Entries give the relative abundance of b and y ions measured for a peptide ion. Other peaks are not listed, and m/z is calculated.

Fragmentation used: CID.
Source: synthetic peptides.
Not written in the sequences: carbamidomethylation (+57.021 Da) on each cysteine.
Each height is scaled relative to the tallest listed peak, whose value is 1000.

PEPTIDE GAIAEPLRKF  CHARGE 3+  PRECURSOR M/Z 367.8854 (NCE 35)
129.0659: 46 b2
166.0863: 47 y1
242.1499: 43 b3
282.1868: 1 y4^2+
294.1812: 5 y2
313.1870: 10 b4
330.7132: 21 y5^2+
395.2345: 36 y6^2+
430.7531: 513 y7^2+
442.2296: 3 b5
450.2823: 4 y3
468.7849: 6 b9^2+
487.2951: 1000 y8^2+
522.8137: 2 y9^2+
539.2824: 1 b6
563.3664: 1 y4
660.4191: 6 y5
789.4617: 1 y6
808.4676: 1 b8
860.4988: 1 y7

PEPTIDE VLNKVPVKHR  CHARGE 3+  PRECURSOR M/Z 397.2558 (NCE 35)
156.5926: 14 y2^2+
175.1190: 27 y1
213.1598: 80 b2
220.6400: 3 y3^2+
228.1525: 6 b4^2+
270.1743: 3 y4^2+
277.6867: 2 b5^2+
312.1779: 54 y2
318.7007: 59 y5^2+
326.2130: 46 b6^2+
327.2027: 19 b3
368.2348: 41 y6^2+
375.7473: 14 b7^2+
432.2823: 62 y7^2+
440.2728: 47 y3
455.2976: 17 b4
489.3038: 1000 y8^2+
508.3242: 24 b9^2+
539.3412: 16 y4
545.8458: 225 y9^2+
554.3661: 19 b5
636.3940: 105 y5
651.4188: 4 b6
735.4624: 22 y6
750.4872: 8 b7
878.5822: 3 b8

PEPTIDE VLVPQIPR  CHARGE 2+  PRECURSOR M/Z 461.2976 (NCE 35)
175.1190: 1 y1
213.1598: 379 b2
257.1608: 1 y4^2+
272.1717: 24 y2
305.6872: 259 y5^2+
312.2282: 367 b3
355.2214: 251 y6^2+
385.2558: 9 y3
409.2809: 4 b4
411.7634: 6 y7^2+
513.3143: 9 y4
537.3395: 3 b5
610.3671: 1000 y5
650.4236: 22 b6
709.4355: 271 y6
747.4763: 2 b7
822.5196: 6 y7